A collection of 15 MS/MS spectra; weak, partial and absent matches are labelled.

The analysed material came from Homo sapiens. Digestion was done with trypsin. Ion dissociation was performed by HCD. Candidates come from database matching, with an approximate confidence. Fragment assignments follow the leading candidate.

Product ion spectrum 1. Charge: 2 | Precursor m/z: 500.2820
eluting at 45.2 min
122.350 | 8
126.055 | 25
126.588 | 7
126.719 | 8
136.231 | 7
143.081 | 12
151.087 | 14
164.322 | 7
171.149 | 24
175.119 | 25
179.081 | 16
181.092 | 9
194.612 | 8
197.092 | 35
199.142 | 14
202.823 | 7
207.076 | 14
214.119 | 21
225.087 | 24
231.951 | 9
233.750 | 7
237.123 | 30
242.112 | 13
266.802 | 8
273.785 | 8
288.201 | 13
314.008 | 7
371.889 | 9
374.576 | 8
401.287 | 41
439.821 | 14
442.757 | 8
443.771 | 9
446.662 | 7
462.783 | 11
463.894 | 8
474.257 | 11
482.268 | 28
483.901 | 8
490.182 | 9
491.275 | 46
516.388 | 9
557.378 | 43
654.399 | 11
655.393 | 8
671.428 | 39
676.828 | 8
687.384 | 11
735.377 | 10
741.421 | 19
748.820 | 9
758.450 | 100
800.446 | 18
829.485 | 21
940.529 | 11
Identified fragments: 175.119 (y1), 288.201 (y2), 401.287 (y3), 557.378 (y5), 671.428 (y6), 758.450 (y7), 829.485 (y8), 242.112 (b2), 654.399 (y6-17), 741.421 (y7-17), 225.087 (b2-17), 143.081 (a1), 214.119 (a2), 491.275 (prec-18^2)
Plausible peptides:
  [Acetyl]-QASNGVLIR, probability 0.99
Modifications: acetylation on the N-terminus
Calculated mass: 998.5509 Da
Organism: Homo sapiens

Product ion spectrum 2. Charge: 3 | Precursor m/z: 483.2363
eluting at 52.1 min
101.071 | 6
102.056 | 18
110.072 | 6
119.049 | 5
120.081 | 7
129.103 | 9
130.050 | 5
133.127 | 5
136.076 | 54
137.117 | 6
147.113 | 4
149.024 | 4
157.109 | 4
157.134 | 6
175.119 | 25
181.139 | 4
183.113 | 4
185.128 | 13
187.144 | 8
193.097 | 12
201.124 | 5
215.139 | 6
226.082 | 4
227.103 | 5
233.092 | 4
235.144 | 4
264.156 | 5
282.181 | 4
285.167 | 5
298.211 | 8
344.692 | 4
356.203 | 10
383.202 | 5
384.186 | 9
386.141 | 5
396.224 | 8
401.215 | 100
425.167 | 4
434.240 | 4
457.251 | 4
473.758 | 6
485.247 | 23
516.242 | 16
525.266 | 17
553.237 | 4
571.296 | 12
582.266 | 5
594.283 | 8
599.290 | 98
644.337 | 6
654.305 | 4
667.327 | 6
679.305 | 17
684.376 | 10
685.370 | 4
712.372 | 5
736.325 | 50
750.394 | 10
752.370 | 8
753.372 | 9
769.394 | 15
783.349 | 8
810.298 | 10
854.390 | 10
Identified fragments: 175.119 (y1), 401.215 (y3), 516.242 (y4), 679.305 (y5), 736.325 (y6), 582.266 (y10^2), 285.167 (b2), 356.203 (b3), 485.247 (b4), 599.290 (b5), 712.372 (b6), 769.394 (b7), 157.109 (y1-18), 383.202 (y3-18), 384.186 (y3-17), 752.370 (b7-17), 457.251 (a4), 571.296 (a5), 684.376 (a6), 227.103 (int PE), 101.071 (Q immonium), 102.056 (E immonium), 136.076 (Y immonium)
Plausible peptides:
  RQAENIGYDPER, probability 0.99
Modifications: none
Calculated mass: 1446.6852 Da
Organism: Homo sapiens

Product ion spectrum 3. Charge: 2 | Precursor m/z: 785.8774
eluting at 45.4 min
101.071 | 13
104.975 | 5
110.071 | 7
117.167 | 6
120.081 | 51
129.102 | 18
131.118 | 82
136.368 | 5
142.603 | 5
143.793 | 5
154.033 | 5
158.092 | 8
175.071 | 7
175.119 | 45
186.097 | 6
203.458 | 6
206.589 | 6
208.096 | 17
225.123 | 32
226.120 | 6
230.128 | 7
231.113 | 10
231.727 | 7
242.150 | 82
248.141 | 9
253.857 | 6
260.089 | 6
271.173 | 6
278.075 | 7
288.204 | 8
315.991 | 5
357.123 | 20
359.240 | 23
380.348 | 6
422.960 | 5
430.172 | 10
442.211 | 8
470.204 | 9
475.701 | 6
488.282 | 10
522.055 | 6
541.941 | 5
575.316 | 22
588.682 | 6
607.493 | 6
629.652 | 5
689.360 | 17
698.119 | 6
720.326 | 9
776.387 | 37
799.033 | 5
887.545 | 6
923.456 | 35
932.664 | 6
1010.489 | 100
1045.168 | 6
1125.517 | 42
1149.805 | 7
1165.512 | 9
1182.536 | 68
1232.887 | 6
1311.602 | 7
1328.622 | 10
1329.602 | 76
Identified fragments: 175.119 (y1), 288.204 (y2), 359.240 (y3), 488.282 (y4), 575.316 (y5), 689.360 (y6), 776.387 (y7), 923.456 (y8), 1010.489 (y9), 1125.517 (y10), 1182.536 (y11), 1329.602 (y12), 242.150 (b2), 158.092 (y1-17), 271.173 (y2-17), 1165.512 (y11-17), 1311.602 (y12-18), 720.326 (y13-18^2), 225.123 (b2-17), 260.089 (int GN[Deamidated]S), 101.071 (Q immonium), 120.081 (F immonium)
Plausible peptides:
  IQFGN[Deamidated]SFSNSEALR, probability 0.99
Modifications: deamidation on N5
Calculated mass: 1569.7423 Da
Organism: Homo sapiens

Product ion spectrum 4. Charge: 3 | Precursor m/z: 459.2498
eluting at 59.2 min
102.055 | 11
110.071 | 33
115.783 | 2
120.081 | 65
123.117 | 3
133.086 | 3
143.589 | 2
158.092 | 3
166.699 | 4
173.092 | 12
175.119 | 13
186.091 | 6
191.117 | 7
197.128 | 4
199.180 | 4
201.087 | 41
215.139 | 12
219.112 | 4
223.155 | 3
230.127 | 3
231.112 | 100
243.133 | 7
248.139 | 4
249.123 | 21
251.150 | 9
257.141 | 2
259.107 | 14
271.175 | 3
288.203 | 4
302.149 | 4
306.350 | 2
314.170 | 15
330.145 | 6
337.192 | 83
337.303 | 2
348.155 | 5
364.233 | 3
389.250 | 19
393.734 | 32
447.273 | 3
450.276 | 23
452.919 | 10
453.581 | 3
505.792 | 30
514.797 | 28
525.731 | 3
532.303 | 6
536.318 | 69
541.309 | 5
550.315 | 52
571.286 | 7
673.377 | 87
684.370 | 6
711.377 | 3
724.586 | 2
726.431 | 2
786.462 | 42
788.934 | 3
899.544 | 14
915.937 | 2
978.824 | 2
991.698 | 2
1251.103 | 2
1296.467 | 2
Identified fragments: 175.119 (y1), 288.203 (y2), 389.250 (y3), 536.318 (y4), 673.377 (y5), 337.192 (y5^2), 786.462 (y6), 393.734 (y6^2), 899.544 (y7), 450.276 (y7^2), 514.797 (y8^2), 550.315 (y9^2), 348.155 (b3), 158.092 (y1-17), 271.175 (y2-17), 505.792 (y8-18^2), 541.309 (y9-18^2), 259.107 (b2-18), 330.145 (b3-18), 102.055 (a1), 249.123 (a2), 173.092 (int AE-28), 191.117 (int FA-28), 197.128 (int TL-18), 201.087 (int AE), 215.139 (int TL), 219.112 (int FA), 223.155 (int LH-28), 243.133 (int EI), 251.150 (int LH), 314.170 (int AEI), 364.233 (int ILH), 110.071 (H immonium), 120.081 (F immonium)
Plausible peptides:
  EFAEILHFTLR, probability 0.50
  Q[Deamidated]FAEILHFTLR, probability 0.40
The evidence is split between these peptides.

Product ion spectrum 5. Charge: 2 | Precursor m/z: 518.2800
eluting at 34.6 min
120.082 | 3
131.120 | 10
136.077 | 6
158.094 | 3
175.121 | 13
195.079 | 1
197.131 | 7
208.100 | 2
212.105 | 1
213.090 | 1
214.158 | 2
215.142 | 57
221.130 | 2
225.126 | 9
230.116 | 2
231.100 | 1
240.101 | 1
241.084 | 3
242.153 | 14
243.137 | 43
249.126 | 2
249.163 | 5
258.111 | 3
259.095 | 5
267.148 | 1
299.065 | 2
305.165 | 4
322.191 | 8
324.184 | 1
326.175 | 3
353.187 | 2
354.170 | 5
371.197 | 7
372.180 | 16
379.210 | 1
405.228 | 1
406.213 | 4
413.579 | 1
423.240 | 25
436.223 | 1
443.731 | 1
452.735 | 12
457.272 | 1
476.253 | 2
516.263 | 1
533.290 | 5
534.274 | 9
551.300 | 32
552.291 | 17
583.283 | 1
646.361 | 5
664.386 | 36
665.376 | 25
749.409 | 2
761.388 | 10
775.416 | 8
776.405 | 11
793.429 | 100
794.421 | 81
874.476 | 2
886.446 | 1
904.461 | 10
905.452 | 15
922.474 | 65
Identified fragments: 175.121 (y1), 322.191 (y2), 423.240 (y3), 551.300 (y4), 664.386 (y5), 793.429 (y6), 922.474 (y7), 243.137 (b2), 372.180 (b3), 158.094 (y1-17), 305.165 (y2-17), 405.228 (y3-18), 406.213 (y3-17), 533.290 (y4-18), 534.274 (y4-17), 267.148 (y4-18^2), 324.184 (y5-17^2), 775.416 (y6-18), 776.405 (y6-17), 904.461 (y7-18), 905.452 (y7-17), 452.735 (y7-18^2), 225.126 (b2-18), 354.170 (b3-18), 215.142 (a2), 212.105 (int QT-18), 214.158 (int IQ-28), 221.130 (int TF-28), 230.116 (int QT), 231.100 (int Q[Deamidated]E-28), 241.084 (int Q[Deamidated]E-18), 242.153 (int IQ), 249.126 (int TF), 259.095 (int Q[Deamidated]E), 353.187 (int EIQ-18), 371.197 (int EIQ), 120.082 (F immonium)
Plausible peptides:
  IQ[Deamidated]EIQTFR, probability 0.98
Modifications: deamidation on Q2
Calculated mass: 1034.5397 Da
Organism: Homo sapiens

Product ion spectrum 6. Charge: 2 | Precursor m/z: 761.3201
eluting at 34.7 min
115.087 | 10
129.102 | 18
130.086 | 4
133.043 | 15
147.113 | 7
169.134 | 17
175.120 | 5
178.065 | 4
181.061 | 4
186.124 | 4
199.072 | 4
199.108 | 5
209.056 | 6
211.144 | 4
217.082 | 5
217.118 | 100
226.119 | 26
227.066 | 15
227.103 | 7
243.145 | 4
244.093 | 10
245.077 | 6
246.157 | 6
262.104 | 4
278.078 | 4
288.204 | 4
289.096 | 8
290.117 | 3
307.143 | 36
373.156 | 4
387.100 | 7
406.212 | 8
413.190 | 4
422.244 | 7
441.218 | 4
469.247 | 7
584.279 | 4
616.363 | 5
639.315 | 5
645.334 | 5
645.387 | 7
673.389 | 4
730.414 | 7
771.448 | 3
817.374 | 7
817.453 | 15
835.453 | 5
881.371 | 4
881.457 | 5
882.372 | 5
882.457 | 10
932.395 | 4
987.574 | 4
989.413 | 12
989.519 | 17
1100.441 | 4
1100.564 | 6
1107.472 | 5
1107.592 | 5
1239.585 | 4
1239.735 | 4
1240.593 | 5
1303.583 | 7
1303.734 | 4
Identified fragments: 147.113 (y1), 307.143 (y2), 406.212 (y3), 245.077 (b2), 129.102 (y1-18), 130.086 (y1-17), 290.117 (y2-17), 227.066 (b2-18), 387.100 (b3-18), 217.082 (a2), 133.043 (C(cam) immonium)
Plausible peptides:
  [Acetyl]-DSC[Carbamidomethyl]QGDSGGPLVC[Carbamidomethyl]K, probability 0.90
Modifications: acetylation on the N-terminus, carbamidomethylation on C3 and carbamidomethylation on C13
Calculated mass: 1520.6235 Da

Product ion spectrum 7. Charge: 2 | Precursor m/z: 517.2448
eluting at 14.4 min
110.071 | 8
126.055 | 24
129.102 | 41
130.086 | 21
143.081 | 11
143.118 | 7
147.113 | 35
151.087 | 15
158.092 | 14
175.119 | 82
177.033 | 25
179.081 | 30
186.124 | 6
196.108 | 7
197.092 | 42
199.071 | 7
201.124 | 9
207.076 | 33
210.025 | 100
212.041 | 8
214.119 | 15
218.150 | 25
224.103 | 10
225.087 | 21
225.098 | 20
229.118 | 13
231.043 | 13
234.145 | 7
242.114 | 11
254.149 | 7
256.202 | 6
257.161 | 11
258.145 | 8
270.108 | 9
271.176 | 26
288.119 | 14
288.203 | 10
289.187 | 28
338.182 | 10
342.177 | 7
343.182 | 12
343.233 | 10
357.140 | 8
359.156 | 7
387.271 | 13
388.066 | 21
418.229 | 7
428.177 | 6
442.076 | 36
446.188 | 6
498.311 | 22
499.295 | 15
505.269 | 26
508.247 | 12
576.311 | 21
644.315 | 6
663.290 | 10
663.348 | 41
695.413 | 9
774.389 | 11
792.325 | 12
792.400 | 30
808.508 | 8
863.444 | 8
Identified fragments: 147.113 (y1), 218.150 (y2), 289.187 (y3), 418.229 (y4), 242.114 (b2), 129.102 (y1-18), 130.086 (y1-17), 201.124 (y2-17), 271.176 (y3-18), 224.103 (b2-18), 225.087 (b2-17), 143.081 (a1), 214.119 (a2)
Plausible peptides:
  [Acetyl]-QAESASEAAK, probability 0.99
Modifications: acetylation on the N-terminus
Calculated mass: 1032.4724 Da
Organism: Homo sapiens

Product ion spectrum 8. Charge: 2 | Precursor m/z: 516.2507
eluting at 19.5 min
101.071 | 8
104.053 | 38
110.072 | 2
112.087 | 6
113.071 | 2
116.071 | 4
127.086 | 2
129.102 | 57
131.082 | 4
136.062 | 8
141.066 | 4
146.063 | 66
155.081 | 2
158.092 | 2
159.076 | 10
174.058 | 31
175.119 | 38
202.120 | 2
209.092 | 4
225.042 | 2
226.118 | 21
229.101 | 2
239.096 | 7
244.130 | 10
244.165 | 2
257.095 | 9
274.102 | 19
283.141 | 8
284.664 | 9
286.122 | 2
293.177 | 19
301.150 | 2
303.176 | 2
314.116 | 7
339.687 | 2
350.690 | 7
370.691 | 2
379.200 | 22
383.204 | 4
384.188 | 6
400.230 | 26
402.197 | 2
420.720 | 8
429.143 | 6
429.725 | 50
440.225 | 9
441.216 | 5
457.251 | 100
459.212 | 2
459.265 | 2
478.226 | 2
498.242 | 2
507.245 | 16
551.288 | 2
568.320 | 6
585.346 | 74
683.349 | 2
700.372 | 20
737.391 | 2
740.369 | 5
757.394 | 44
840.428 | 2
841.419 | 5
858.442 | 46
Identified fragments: 175.119 (y1), 303.176 (y2), 400.230 (y3), 457.251 (y4), 585.346 (y5), 293.177 (y5^2), 700.372 (y6), 350.690 (y6^2), 757.394 (y7), 379.200 (y7^2), 858.442 (y8), 429.725 (y8^2), 174.058 (b1), 158.092 (y1-17), 383.204 (y3-17), 440.225 (y4-17), 568.320 (y5-17), 284.664 (y5-17^2), 683.349 (y6-17), 740.369 (y7-17), 370.691 (y7-17^2), 840.428 (y8-18), 841.419 (y8-17), 420.720 (y8-18^2), 257.095 (b2-18), 314.116 (b3-18), 429.143 (b4-18), 146.063 (a1), 507.245 (prec-18^2), 127.086 (int GP-28), 131.082 (int TG-28), 141.066 (int TG-18), 155.081 (int GP), 159.076 (int TG), 226.118 (int PQ), 244.130 (int DK), 274.102 (int TGD), 283.141 (int GPQ), 301.150 (int GDK), 402.197 (int TGDK), 101.071 (Q immonium), 104.053 (M immonium), 112.087 (R-17 immonium)
Plausible peptides:
  [Acetyl]-MTGDKGPQR, probability 0.99
Modifications: acetylation on the N-terminus
Calculated mass: 1030.4866 Da
Organism: Homo sapiens

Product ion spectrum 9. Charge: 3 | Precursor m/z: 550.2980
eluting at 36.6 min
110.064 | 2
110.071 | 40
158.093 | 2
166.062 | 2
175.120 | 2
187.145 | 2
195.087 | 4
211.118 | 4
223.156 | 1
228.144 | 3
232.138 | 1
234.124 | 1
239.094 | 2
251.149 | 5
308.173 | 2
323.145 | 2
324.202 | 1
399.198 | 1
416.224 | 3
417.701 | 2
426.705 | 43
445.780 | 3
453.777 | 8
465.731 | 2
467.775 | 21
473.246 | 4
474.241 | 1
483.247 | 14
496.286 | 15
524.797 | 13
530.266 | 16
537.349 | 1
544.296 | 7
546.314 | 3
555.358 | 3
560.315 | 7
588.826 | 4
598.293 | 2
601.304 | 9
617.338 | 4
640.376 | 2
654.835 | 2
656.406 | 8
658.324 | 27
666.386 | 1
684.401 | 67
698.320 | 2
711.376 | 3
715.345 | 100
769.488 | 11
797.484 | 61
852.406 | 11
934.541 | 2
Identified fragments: 175.120 (y1), 232.138 (y2), 416.224 (y4), 473.246 (y5), 530.266 (y6), 601.304 (y7), 658.324 (y8), 715.345 (y9), 852.406 (y10), 426.705 (y10^2), 483.247 (y11^2), 598.293 (y13^2), 654.835 (y14^2), 711.376 (y15^2), 228.144 (b2), 555.358 (b5), 684.401 (b6), 797.484 (b7), 934.541 (b8), 467.775 (b8^2), 496.286 (b9^2), 524.797 (b10^2), 560.315 (b11^2), 588.826 (b12^2), 617.338 (b13^2), 158.093 (y1-17), 399.198 (y4-17), 698.320 (y9-17), 417.701 (y10-18^2), 474.241 (y11-18^2), 211.118 (b2-17), 324.202 (b3-17), 537.349 (b5-18), 666.386 (b6-18), 656.406 (a6), 769.488 (a7), 544.296 (prec-18^3), 195.087 (int HG), 223.156 (int IH-28), 251.149 (int IH), 308.173 (int IHG), 323.145 (int HGGA), 110.071 (H immonium)
Plausible peptides:
  ARLLTEIHGGAGGPSGR, probability 0.99
Modifications: none
Calculated mass: 1647.8805 Da
Organism: Homo sapiens

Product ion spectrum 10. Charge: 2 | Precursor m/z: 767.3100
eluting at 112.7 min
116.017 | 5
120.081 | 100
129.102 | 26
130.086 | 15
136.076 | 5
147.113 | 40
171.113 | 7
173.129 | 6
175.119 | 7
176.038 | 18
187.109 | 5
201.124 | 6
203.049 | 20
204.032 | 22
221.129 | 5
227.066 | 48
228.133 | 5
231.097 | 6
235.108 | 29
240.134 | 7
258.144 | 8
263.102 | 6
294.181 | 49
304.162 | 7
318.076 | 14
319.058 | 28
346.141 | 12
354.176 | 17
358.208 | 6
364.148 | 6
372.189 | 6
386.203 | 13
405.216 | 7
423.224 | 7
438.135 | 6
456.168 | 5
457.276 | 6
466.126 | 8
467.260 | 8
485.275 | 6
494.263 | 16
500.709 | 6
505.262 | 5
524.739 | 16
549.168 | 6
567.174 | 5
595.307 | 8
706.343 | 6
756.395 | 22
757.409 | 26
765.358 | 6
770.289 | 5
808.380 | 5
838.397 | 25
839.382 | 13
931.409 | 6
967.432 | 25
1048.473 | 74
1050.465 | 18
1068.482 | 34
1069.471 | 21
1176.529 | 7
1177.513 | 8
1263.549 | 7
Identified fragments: 147.113 (y1), 294.181 (y2), 423.224 (y3), 494.263 (y4), 595.307 (y5), 838.397 (y7), 967.432 (y8), 1068.482 (y9), 129.102 (y1-18), 130.086 (y1-17), 405.216 (y3-18), 706.343 (y6-17), 1050.465 (y9-18), 549.168 (b4-18), 346.141 (int DFT-18), 364.148 (int DFT), 120.081 (F immonium)
Plausible peptides:
  [Carbamyl]-C[Carbamidomethyl]DFTEDQTAEFK, probability 0.99
Modifications: carbamylation on the N-terminus and carbamidomethylation on C1
Calculated mass: 1532.6089 Da
Organism: Homo sapiens

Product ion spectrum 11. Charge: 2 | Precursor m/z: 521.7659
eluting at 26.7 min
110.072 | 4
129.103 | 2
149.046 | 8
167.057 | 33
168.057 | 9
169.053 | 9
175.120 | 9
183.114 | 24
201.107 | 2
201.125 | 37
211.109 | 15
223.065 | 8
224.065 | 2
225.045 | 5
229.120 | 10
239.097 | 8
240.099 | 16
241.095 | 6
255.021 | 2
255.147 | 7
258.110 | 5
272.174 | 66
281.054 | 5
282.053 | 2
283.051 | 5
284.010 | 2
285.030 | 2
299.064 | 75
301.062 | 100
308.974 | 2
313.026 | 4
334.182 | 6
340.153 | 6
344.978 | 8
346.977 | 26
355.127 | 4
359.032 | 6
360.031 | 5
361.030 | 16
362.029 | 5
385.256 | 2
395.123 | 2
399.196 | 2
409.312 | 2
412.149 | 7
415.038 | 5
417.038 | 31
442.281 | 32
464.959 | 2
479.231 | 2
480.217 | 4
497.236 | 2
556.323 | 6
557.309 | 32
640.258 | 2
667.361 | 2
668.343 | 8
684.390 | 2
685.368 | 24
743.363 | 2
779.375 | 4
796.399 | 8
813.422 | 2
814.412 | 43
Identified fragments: 175.120 (y1), 272.174 (y2), 385.256 (y3), 442.281 (y4), 557.309 (y5), 685.368 (y6), 814.412 (y7), 229.120 (b2), 255.147 (y2-17), 668.343 (y6-17), 796.399 (y7-18), 399.196 (y7-17^2), 211.109 (b2-18), 340.153 (b3-18), 640.258 (b6-18), 201.125 (a2)
Plausible peptides:
  EVEQN[Deamidated]GIPR, probability 0.98
Modifications: deamidation on N5
Calculated mass: 1041.5091 Da
Organism: Homo sapiens

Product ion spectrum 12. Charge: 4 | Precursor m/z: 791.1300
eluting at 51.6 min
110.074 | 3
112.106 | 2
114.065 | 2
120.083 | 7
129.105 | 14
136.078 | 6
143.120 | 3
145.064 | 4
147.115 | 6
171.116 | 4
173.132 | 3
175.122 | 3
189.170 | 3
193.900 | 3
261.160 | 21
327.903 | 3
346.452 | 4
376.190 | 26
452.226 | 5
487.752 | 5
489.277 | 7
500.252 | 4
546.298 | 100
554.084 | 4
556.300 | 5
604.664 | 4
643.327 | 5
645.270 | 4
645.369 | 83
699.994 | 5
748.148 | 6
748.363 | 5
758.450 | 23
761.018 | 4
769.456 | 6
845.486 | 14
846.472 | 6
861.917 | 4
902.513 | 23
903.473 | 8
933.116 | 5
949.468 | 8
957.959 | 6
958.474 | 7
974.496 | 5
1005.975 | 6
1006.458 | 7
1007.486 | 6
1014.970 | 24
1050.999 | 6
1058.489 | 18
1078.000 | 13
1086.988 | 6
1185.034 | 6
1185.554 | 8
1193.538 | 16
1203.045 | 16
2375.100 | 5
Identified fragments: 147.115 (y1), 261.160 (y2), 376.190 (y3), 489.277 (y4), 546.298 (y5), 645.369 (y6), 758.450 (y7), 845.486 (y8), 902.513 (y9), 556.300 (b5), 643.327 (b6), 452.226 (b8^2), 974.496 (b9), 487.752 (b9^2), 1014.970 (b19^2), 1058.489 (b20^2), 1086.988 (b21^2), 129.105 (y1-18), 1005.975 (b19-18^2), 1078.000 (b21-18^2), 1193.538 (b24-18^2), 143.120 (int GI-28), 145.064 (int SG), 171.116 (int GI), 110.074 (H immonium), 120.083 (F immonium)
Plausible peptides:
  FSLAHSM[Oxidation]LAISGHLDSDDDSGSGSLVGIDNK, probability 0.90
Modifications: oxidation on M7
Calculated mass: 3160.4619 Da
Organism: Homo sapiens

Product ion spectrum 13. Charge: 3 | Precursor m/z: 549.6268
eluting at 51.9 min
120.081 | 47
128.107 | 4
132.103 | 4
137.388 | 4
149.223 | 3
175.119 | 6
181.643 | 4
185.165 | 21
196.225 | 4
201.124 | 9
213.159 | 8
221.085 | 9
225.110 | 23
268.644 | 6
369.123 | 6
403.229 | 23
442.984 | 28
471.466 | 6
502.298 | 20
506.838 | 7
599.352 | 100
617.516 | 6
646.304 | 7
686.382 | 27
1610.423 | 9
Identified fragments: 175.119 (y1), 403.229 (y3), 502.298 (y4), 599.352 (y5), 686.382 (y6), 201.124 (b2), 120.081 (F immonium)
Plausible peptides:
  VTELLEEFSPVVER, probability 0.90
Modifications: none
Calculated mass: 1645.8563 Da
Organism: Homo sapiens

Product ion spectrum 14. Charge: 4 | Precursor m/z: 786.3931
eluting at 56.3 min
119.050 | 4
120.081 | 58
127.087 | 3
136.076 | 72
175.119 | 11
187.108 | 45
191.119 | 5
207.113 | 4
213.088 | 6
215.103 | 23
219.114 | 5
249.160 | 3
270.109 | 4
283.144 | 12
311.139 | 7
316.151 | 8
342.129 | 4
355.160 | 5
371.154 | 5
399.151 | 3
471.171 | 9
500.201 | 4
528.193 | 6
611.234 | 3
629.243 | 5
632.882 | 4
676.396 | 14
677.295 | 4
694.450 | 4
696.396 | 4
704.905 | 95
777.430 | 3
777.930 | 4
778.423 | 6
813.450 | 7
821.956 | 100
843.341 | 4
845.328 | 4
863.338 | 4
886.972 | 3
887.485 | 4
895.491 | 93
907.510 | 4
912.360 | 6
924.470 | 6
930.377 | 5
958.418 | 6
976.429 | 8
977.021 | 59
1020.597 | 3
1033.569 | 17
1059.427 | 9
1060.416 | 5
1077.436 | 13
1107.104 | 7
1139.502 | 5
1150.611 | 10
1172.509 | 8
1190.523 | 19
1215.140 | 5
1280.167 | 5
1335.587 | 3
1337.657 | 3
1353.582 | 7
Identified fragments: 175.119 (y1), 694.450 (y5), 632.882 (y10^2), 676.396 (y11^2), 704.905 (y12^2), 821.956 (y14^2), 895.491 (y15^2), 977.021 (y16^2), 1033.569 (y17^2), 1107.104 (y18^2), 1150.611 (y19^2), 1215.140 (y20^2), 215.103 (b2), 316.151 (b3), 843.341 (b8), 930.377 (b9), 1077.436 (b10), 1190.523 (b11), 1353.582 (b12), 907.510 (y7-17), 1020.597 (y8-17), 696.396 (y12-17^2), 777.430 (y13-18^2), 777.930 (y13-17^2), 813.450 (y14-17^2), 886.972 (y15-17^2), 355.160 (b4-18), 912.360 (b9-18), 1059.427 (b10-18), 1172.509 (b11-18), 1335.587 (b12-18), 187.108 (a2), 191.119 (int FA-28), 213.088 (int PD), 219.114 (int FA), 270.109 (int GPD), 283.144 (int YF-28), 311.139 (int YF), 342.129 (int PDE), 371.154 (int TGPD), 399.151 (int GPDE), 471.171 (int PDEE), 120.081 (F immonium), 136.076 (Y immonium)
Plausible peptides:
  DVTGPDEESFLYFAYGSNLLTERIHLR, probability 0.99
Modifications: none
Calculated mass: 3141.5407 Da
Organism: Homo sapiens

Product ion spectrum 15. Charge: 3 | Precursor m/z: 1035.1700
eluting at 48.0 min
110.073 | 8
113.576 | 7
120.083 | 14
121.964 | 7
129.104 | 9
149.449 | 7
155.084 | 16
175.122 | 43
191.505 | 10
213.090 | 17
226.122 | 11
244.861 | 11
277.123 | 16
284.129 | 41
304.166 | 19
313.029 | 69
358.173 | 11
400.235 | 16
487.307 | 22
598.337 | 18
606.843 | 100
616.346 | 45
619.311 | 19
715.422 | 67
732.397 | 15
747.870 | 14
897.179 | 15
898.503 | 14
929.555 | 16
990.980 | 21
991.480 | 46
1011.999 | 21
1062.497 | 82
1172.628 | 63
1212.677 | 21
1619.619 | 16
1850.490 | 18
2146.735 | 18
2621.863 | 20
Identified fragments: 175.122 (y1), 487.307 (y4), 616.346 (y5), 715.422 (y6), 929.555 (y8), 1212.677 (y11), 606.843 (y11^2), 598.337 (y5-18), 226.122 (int PAG), 284.129 (int EPG)
Plausible peptides:
  [Acetyl]-REC[Carbamidomethyl]RGSWYLPAGRMEPGETIVEALQR, probability 0.60